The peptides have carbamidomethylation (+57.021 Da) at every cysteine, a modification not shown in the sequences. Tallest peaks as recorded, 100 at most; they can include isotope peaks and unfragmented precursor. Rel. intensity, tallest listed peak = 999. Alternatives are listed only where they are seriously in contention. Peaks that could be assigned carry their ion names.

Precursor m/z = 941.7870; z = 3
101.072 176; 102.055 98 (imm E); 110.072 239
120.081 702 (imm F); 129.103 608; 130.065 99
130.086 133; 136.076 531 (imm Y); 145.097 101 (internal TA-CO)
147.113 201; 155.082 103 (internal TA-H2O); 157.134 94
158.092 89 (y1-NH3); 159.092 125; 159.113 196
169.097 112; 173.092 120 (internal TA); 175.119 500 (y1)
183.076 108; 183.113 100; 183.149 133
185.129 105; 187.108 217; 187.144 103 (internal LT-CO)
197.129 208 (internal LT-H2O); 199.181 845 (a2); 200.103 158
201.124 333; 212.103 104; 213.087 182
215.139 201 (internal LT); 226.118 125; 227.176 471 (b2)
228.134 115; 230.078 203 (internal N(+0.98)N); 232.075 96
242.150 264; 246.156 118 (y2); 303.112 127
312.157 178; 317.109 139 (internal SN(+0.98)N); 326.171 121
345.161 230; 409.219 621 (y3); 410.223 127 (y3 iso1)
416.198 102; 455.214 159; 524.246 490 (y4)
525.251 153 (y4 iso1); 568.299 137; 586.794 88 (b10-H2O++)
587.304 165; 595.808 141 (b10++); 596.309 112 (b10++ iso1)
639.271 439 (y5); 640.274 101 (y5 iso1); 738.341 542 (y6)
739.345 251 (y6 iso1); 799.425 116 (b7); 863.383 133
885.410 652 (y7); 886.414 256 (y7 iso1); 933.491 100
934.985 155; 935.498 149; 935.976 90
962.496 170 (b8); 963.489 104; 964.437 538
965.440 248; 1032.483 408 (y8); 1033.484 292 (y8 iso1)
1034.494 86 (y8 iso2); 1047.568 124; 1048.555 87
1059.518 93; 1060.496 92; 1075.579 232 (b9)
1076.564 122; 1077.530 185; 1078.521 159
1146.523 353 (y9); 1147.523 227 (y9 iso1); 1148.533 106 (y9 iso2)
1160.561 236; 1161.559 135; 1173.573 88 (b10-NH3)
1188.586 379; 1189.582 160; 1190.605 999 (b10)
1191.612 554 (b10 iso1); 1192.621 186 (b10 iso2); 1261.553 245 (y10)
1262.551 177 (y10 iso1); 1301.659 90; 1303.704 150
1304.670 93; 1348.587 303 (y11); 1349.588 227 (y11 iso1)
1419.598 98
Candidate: ILTAERDYLDLTASN(+0.98)NFFVDDYAR, strong
Elemental formula: C126H187N31O43; Theoretical neutral mass: 2822.3399 Da; Error: -0.3 ppm; Matched intensity: 60%; Cleavages seen: 16 of 23; Protein match: UDP-glucose:glycoprotein glucosyltransferase 1 (UGGT1, Q9NYU2); Residues: 699-722; Protein's organism: Homo sapiens; Neutral mass: 2822.339 Da; Order taken from the database: T3-D7, L11-A13

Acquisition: Species sampled: Homo sapiens. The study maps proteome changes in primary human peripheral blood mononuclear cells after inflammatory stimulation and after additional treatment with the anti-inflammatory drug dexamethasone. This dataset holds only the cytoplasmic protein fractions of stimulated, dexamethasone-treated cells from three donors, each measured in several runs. The sample: material: peripheral blood mononuclear cells; treatment: inflammatory stimulation plus dexamethasone; extract: cytoplasmic proteins. Digestion protease: trypsin. Fragmentation method: HCD.